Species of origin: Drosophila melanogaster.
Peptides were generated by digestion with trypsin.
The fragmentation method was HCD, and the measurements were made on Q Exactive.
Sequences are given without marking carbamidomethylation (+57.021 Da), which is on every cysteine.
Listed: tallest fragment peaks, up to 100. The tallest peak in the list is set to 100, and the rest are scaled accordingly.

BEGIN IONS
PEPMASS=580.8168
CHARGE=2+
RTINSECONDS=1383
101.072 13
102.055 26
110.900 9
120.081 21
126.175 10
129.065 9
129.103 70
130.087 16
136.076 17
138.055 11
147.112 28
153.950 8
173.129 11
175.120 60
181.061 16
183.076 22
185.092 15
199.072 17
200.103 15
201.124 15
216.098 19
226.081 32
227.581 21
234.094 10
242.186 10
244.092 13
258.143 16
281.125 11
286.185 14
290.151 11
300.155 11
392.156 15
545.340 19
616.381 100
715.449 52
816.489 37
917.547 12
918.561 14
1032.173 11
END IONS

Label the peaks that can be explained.
a(1) (102.055), int(TV-CO) (173.129), y(1) (175.120), int(TV) (201.124), a(2) (216.098), b(2)-H2O (226.081), int(LK) (242.186), b(2) (244.092), y(2)-NH3 (286.185), int(VAE) (300.155), y(4) (545.340), y(5) (616.381), y(6) (715.449), y(7) (816.489), y(8) (917.547)

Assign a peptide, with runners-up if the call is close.
ENTTVAELKR (secure, 99%)

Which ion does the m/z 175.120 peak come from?
The signal at m/z 175.120 corresponds to y(1), namely the last residue (R), charge 1+.

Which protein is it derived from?
Elongin-B (EloB, O44226), residues 20 to 29.

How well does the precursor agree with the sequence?
Calculation gives m/z 580.8171, hence an error of -0.6 ppm.

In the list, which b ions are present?
b2.